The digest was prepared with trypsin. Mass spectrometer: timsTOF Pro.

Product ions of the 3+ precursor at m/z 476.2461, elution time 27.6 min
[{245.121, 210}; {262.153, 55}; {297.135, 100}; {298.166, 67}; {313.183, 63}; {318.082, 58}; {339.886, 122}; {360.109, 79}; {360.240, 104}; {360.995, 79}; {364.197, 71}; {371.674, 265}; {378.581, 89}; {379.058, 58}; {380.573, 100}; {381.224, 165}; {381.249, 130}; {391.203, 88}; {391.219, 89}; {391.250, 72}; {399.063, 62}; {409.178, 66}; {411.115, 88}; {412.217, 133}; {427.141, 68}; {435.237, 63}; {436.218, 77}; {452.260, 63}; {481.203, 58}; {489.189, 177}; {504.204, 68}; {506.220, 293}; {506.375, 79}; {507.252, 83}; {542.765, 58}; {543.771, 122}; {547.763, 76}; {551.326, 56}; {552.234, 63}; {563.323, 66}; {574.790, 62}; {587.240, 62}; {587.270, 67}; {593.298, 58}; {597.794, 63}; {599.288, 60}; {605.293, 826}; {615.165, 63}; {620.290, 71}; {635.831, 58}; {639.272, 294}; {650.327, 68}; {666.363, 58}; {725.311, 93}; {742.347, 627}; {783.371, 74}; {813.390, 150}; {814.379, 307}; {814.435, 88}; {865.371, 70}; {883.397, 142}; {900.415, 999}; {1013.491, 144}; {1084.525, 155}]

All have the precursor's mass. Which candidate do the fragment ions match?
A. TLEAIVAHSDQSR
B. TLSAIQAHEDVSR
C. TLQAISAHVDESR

C
Number of matched b and y ions: 1 for A, 5 for B and 11 for C.

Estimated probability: 99%
Peaks accounted for: y8+ = 900.42, y5+ = 605.29, y6+ = 742.35, y4+ = 506.22, y6++ = 371.67, y2-NH3+ = 245.12, y4-NH3+ = 489.19, y10+ = 1084.53, y7+ = 813.39, y9+ = 1013.49, y8-NH3+ = 883.40, y6-NH3+ = 725.31, y9++ = 507.25, y5-H2O+ = 587.27, b9-H2O++ = 452.26, y11-H2O++ = 597.79, b11-NH3++ = 574.79, int. HVDE = 481.20, y10++ = 542.77, y2+ = 262.15